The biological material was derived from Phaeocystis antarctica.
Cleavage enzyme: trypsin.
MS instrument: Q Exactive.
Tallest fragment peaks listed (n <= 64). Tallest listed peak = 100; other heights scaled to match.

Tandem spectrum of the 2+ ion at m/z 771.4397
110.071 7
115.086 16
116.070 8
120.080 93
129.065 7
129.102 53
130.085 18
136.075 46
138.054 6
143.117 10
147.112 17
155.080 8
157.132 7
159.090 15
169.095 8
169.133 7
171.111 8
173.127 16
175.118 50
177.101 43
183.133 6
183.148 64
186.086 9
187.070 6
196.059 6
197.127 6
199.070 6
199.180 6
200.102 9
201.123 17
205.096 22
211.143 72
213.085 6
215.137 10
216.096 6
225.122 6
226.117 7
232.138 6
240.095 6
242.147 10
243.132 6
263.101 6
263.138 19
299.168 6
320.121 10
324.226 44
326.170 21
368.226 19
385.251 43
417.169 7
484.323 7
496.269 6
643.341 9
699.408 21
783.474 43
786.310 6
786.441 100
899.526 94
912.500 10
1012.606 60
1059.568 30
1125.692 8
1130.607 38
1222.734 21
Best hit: GFDPLLLSNTVPLR
Reliability: 99%
Could also be: none found
Molecular formula: C71H116N18O20 | Theoretical neutral mass: 1540.8613 Da | Error: +2.3 ppm | Matched intensity: 64% | Bond coverage: 10 of 13 | Source protein: Uncharacterized protein (PANT1444_LOCUS13076, A0A7S0EXK0) | Location: 65-78 | Species: Phaeocystis antarctica
Labelled peaks:
  786.441 y7
  899.526 y8
  120.080 F immonium
  211.143 int PL
  183.148 int PL-CO
  1012.606 y9
  175.118 y1
  324.226 int PLL
  177.101 a2
  385.251 y3
  205.096 b2
  326.170 int DPL
  1222.734 y11
  699.408 y6
  368.226 y3-NH3
  201.123 int LS
  173.127 int LS-CO
  320.121 b3
  643.341 b6
  1125.692 y10
  417.169 b4
  484.323 y4
  169.133 int VP-CO
  213.085 int DP
  263.101 int FD
  216.096 int NT
  197.127 int VP